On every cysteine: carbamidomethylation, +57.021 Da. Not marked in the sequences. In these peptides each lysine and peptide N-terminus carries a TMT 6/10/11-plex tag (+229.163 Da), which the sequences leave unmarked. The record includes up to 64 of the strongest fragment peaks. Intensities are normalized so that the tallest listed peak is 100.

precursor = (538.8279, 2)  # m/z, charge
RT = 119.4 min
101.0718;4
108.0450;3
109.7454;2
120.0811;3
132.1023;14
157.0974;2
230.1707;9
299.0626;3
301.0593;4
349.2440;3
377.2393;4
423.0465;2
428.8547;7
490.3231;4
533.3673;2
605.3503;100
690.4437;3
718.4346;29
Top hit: FIDIVGAL
Reliability: near certain, 98%
Alternatives: none
Modified residues: only the fixed ones | Chemical formula: C49[13C]4H86N9[15N]O13 | Precursor error: -6.3 ppm | Explained intensity: 86% | Bonds covered: 5 of 7 | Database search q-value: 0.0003 | Protein match: glucuronosyltransferase (ugt1ab, F1R1P2) | Location: 115-122 | Species: Danio rerio | Neutral mass: 1075.641 Da | Termini: one end was not made by the enzyme | Stretches of unproven order: V5-A7
Peak assignments:
m/z 120.0811: immonium F
m/z 132.1023: y1
m/z 157.0974: int(VG)
m/z 230.1707: intact tag
m/z 349.2440: a1
m/z 377.2393: b1
m/z 490.3231: b2
m/z 605.3503: b3
m/z 690.4437: a4
m/z 718.4346: b4

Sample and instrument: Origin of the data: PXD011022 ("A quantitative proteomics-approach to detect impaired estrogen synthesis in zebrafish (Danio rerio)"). The sample comes from Danio rerio. Enzymatic digestion was performed using trypsin. MS instrument: Q Exactive.